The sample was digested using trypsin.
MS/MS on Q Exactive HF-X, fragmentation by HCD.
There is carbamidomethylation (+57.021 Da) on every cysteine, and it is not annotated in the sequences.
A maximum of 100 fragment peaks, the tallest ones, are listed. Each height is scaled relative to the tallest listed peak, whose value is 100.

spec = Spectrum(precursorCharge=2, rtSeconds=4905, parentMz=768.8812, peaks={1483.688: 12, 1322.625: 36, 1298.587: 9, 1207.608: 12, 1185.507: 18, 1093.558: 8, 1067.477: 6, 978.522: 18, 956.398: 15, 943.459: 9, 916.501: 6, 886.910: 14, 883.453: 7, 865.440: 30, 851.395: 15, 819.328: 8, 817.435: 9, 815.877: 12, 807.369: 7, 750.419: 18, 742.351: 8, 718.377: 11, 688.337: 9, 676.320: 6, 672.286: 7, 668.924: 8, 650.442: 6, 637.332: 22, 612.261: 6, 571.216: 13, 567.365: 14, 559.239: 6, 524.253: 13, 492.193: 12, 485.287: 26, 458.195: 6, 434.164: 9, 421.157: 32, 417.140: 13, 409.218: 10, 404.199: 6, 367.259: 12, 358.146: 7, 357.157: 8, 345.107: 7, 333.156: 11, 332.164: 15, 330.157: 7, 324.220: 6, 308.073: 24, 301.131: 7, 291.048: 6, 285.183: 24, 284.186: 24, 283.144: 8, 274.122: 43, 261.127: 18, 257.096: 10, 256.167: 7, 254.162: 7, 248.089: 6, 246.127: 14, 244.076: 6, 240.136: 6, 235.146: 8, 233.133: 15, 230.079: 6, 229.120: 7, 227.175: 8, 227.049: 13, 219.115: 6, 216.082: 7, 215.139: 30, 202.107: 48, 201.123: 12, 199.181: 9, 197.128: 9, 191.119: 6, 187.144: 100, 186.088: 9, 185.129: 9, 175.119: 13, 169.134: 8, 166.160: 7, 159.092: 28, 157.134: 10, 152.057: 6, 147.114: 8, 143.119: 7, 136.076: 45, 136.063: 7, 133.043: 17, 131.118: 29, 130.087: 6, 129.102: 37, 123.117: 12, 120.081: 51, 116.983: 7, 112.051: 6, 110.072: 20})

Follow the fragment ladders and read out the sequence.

The precursor m/z of 768.8812 at charge 2+ translates to a neutral mass of 1535.748 Da.

Beginning at water plus a proton (19.018), read the y ions from the C-terminus:
y? 409.218: +390.200 = an open gap
y? 524.253: +115.035 = D
y? 637.332: +113.079 = L/I
y? 750.419: +113.087 = L/I
y? 865.440: +115.021 = D
y? 978.522: +113.082 = L/I
y? 1093.558: +115.036 = D
y? 1207.608: +114.050 = N
y? 1322.625: +115.017 = D
Last y -> MH+ (whole peptide): 214.13 = a mass that would fit L/I + T

b ions in order from the N-terminus, measured from a proton (1.007):
b2 215.139: +214.132 = a mass that would fit L/I + T
b? 559.239: +344.100 = an open gap

That gives (214.132 Da)DNDLDLLD(390.200 Da); these steps do not settle the rest. L is written for L/I.

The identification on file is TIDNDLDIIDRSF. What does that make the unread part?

214.132 = TI (calculated 214.132)
390.200 = RSF (calculated 390.202)
The whole peptide comes to 1535.747 Da, against 1535.748 measured.

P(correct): 0.99
Annotation:
* 187.144 = a2
* 120.081 = immonium F
* 1322.625 = y11
* 215.139 = b2
* 865.440 = y7
* 637.332 = y5
* 750.419 = y6
* 978.522 = y8
* 524.253 = y4
* 1207.608 = y10
* 409.218 = y3
* 197.128 = b2-H2O
* 1093.558 = y9
* 345.107 = int. DND
* 559.239 = b5